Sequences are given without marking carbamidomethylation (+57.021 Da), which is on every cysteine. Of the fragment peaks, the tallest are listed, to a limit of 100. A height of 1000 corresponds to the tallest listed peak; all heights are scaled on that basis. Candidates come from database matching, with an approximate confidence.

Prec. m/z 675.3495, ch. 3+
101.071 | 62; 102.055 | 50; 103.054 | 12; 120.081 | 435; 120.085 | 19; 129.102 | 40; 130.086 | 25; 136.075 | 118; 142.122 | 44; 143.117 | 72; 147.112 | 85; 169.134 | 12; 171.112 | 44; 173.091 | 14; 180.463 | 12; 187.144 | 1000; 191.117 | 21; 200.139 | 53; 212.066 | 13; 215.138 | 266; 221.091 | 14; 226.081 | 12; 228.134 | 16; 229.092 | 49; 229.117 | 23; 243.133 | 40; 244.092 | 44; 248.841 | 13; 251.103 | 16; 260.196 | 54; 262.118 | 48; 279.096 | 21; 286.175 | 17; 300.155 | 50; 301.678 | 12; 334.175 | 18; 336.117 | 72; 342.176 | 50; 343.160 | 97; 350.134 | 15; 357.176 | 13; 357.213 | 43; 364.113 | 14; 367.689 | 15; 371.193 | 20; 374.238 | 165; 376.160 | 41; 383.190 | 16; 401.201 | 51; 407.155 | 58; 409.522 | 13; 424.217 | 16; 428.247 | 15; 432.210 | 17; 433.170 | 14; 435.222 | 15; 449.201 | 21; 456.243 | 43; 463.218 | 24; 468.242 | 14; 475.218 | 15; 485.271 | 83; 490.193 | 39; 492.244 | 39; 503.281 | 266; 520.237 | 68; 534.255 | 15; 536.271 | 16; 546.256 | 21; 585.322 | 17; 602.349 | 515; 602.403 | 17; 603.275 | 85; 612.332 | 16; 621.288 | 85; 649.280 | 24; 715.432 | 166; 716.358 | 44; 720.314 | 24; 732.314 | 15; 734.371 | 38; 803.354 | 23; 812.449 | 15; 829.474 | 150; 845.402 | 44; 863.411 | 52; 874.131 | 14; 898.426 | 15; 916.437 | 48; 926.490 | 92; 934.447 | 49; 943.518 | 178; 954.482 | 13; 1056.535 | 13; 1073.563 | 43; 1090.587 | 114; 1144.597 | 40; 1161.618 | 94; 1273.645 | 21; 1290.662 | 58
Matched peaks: 102.055 (immonium E) | 120.081 (immonium F) | 129.102 (y1-H2O) | 130.086 (y1-NH3) | 136.075 (immonium Y) | 143.117 (int(GL-CO)) | 147.112 (y1) | 171.112 (int(GL)) | 187.144 (a2) | 200.139 (int(NL-CO)) | 215.138 (b2) | 221.091 (int(YG)) | 226.081 (int(EN-H2O)) | 228.134 (int(NL)) | 229.092 (int(NN)) | 229.117 (int(VE)) | 243.133 (int(LE)) | 244.092 (int(EN)) | 251.103 (int(DY-CO)) | 260.196 (y2) | 262.118 (int(FN)) | 279.096 (int(DY)) | 286.175 (b3) | 300.155 (int(IAD)) | 301.678 (y5++) | 334.175 (int(YGL)) | 336.117 (int(DYG)) | 342.176 (int(NNL)) | 343.160 (int(VEN)) | 350.134 (int(ADY)) | 357.176 (int(ENL)) | 357.213 (y3-NH3) | 371.193 (int(GLEA)) | 374.238 (y3) | 376.160 (int(FNN)) | 383.190 (b4-H2O) | 401.201 (b4) | 407.155 (int(ADYG)) | 449.201 (int(DYGL)) | 456.243 (int(NLVE)) | 463.218 (int(IADY)) | 485.271 (y4-H2O) | 503.281 (y4) | 546.256 (b5-H2O) | 585.322 (y5-NH3) | 602.349 (y5) | 603.275 (b6-H2O) | 621.288 (b6) | 715.432 (y6) | 716.358 (b7-H2O) | 734.371 (b7) | 812.449 (y7-NH3) | 829.474 (y7) | 845.402 (b8-H2O) | 863.411 (b8) | 916.437 (b9-H2O) | 926.490 (y8-NH3) | 934.447 (b9) | 943.518 (y8) | 1073.563 (y9-NH3) | 1090.587 (y9) | 1144.597 (y10-NH3) | 1161.618 (y10) | 1273.645 (y11-NH3) | 1290.662 (y11)
Assignment: TIADYGLEAFNNLVENLK
Estimated confidence: very strong, 99%
Elemental formula: C91H142N22O30
Intensity explained: 89%
Cleavages seen: 15 of 17
Residues whose order the peaks leave open: T1-I2, Y5-G6

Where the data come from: The origin of the sample is Nautilia sp. PV-1. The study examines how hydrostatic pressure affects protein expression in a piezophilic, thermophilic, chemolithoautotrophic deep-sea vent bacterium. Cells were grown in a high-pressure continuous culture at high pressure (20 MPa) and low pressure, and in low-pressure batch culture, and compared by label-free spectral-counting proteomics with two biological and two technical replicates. Enzyme: trypsin. The peptides were measured on Q Exactive HF.